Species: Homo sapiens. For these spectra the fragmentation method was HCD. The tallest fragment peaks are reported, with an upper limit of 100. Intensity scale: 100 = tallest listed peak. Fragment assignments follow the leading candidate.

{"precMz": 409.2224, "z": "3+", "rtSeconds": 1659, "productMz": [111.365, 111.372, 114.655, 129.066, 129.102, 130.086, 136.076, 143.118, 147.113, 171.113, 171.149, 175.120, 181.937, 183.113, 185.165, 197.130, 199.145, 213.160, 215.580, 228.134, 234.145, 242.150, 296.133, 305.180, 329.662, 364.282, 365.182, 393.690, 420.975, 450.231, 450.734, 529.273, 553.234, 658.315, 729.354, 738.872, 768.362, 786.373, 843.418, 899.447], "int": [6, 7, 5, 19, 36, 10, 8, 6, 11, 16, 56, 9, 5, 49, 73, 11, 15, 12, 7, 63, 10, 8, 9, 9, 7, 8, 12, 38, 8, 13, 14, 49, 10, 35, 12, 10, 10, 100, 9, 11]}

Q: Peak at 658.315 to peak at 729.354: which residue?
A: Subtraction gives 71.039, which matches the residue mass of alanine (A) (71.037).

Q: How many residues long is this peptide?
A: Its length is 13 residues.

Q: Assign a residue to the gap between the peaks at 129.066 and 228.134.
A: Delta = 99.068; match: valine (V) (residue mass 99.068).

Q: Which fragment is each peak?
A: 129.066 b2 | 129.102 y1-H2O | 130.086 y1-NH3 | 143.118 int. AV-CO | 147.113 y1 | 171.113 int. AV | 171.149 int. VV-CO | 185.165 int. VL-CO | 199.145 int. VV | 213.160 int. VL | 228.134 b3 | 234.145 y2 | 242.150 int. LGA | 296.133 int. SHA | 305.180 y3 | 329.662 y6(2+) | 365.182 y7(2+) | 393.690 y8(2+) | 450.231 y9(2+) | 450.734 y9(2+) 13C | 529.273 y5 | 658.315 y6 | 729.354 y7 | 768.362 y8-H2O | 786.373 y8

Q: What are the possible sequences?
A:
1. GAVVLGAESHASK	firm

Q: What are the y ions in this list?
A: y1, y2, y3, y5, y6, y7, y8 and y9.

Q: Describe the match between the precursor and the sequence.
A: Theory gives m/z 409.2227; the error is then -0.7 ppm.